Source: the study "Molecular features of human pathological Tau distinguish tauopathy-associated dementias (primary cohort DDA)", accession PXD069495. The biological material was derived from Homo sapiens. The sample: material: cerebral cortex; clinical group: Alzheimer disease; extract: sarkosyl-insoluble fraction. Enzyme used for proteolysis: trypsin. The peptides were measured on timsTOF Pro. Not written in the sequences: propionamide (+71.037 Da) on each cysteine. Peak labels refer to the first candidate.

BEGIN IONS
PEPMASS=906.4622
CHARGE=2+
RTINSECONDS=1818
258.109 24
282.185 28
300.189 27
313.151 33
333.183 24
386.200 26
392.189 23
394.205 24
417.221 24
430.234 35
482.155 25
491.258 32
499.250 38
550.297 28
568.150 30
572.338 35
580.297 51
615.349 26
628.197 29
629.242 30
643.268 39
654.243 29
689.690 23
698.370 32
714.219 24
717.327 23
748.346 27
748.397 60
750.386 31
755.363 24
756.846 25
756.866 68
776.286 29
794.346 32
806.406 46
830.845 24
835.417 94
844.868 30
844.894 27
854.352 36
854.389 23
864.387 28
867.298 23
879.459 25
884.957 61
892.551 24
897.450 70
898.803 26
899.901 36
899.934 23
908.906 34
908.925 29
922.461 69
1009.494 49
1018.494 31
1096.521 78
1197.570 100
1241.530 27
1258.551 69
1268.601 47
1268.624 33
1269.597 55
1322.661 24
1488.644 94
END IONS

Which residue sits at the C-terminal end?
Arginine, R.

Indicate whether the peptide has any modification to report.
Yes, this peptide has citrullination on R5.

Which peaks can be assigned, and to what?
{"333.183": "y3", "491.258": "y5", "748.397": "y8", "835.417": "y9", "922.461": "y10", "1009.494": "y11", "1096.521": "y12", "1197.570": "y13", "1268.601": "y14", "756.866": "y16++", "806.406": "y17++", "300.189": "b3", "615.349": "b6", "748.346": "y16-NH3++", "282.185": "b3-H2O", "698.370": "b7-H2O", "897.450": "p-H2O++", "1269.597": "y14 13C"}

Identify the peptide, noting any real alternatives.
{"VTVSR(+0.98)ATSSSSGSLSATGR": "90%"}

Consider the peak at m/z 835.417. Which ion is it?
Identity of m/z 835.417: y9 - the last 9 residues (SGSLSATGR), charge 1+.

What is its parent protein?
Lamin-B2 (LMNB2, Q03252), residues 412 to 430.

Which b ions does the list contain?
b3 and b6.